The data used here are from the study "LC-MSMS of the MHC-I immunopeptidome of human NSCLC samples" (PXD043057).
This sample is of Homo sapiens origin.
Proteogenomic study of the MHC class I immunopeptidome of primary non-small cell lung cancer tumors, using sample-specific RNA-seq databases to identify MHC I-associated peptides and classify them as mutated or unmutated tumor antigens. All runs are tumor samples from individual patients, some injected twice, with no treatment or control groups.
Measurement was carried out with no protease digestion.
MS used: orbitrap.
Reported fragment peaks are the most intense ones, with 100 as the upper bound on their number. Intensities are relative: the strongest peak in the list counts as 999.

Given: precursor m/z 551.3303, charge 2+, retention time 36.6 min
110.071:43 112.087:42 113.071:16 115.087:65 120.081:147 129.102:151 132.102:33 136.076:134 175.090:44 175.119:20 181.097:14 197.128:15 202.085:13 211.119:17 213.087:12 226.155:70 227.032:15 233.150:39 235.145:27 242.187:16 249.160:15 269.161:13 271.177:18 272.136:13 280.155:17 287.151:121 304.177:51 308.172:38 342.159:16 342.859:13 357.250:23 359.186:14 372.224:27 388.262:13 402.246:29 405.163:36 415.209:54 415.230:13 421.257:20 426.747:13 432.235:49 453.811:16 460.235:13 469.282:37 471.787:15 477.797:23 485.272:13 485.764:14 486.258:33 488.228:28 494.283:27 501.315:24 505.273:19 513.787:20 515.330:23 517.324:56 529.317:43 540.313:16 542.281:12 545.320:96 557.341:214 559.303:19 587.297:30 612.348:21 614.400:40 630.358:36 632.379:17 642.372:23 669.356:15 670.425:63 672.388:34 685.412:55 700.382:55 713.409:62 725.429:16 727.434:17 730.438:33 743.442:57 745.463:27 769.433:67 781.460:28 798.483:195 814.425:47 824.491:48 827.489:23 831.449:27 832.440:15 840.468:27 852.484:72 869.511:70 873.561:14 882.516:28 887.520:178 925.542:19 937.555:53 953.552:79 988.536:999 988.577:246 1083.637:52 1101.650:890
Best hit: FRQLPARTL
How sure: confident, 99%
Matched intensity: 42%; Bonds covered: 8 of 8; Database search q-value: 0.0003; Protein match: CD27 antigen (CD27, P26842); Protein positions: 166-174; Neutral mass: 1100.646 Da; Stretches of unproven order: none
Peak labels:
immonium R-NH3 112.09
immonium F 120.08
y1 132.10
y2 233.15
b2-NH3 287.15
b2 304.18
y3-NH3 372.22
b3-NH3 415.21
b7-NH3++ 426.75
b3 432.24
y8-NH3++ 469.28
y8++ 477.80
a4 517.32
y5-NH3 540.31
b4 545.32
y5 557.34
b5 642.37
y6 670.43
a6 685.41
b6 713.41
y7-NH3 781.46
y7 798.48
b7-NH3 852.48
b7 869.51
y8-NH3 937.56
parent 1101.65
Likely also present: MPKIKM[+15.9949]PKI (2+, m/z 551.33): y3 357.25, y5 632.38, y6 745.46, y7 873.56